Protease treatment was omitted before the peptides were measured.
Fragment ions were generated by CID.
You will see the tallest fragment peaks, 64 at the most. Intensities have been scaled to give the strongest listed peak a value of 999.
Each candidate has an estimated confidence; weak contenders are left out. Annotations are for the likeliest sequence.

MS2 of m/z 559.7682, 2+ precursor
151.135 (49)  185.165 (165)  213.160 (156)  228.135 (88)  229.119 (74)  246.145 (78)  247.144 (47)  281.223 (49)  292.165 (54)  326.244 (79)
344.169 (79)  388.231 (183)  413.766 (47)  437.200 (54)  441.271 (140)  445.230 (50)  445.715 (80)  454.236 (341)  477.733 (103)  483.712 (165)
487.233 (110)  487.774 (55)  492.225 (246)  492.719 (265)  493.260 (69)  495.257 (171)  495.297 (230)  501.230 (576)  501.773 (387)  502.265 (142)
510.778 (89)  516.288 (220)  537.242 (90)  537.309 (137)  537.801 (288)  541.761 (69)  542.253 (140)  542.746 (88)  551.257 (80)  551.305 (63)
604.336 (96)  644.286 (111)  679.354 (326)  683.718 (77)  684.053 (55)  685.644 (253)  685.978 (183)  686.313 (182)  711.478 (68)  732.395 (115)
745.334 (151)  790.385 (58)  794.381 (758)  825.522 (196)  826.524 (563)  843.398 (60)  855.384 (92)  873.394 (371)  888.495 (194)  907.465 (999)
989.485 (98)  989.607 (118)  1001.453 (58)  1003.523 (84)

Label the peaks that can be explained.
y2 +QV = 246.145, b5 = 644.286, b6 +T = 745.334, b7 +Q = 873.394, b7 2+ = 437.200, b8 +Q = 1001.453, b8 2+ = 501.230, y2-H2O = 228.135, y2-NH3 = 229.119, b7-H2O = 855.384, b8-H2O 2+ = 492.225, b8-NH3 2+ = 492.719, prec-NH3 2+ = 551.257

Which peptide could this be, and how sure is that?
MLHDFTQQV - high, 98%
Further peaks fit a co-eluting peptide: VLIDYQRNV [z=2] - b2 = 213.160, b3 = 326.244, y3 = 388.231, b4 = 441.271, y4 = 516.288, b5 = 604.336, y5 = 679.354, b6 = 732.395, y6 = 794.381, b7 = 888.495, y7 = 907.465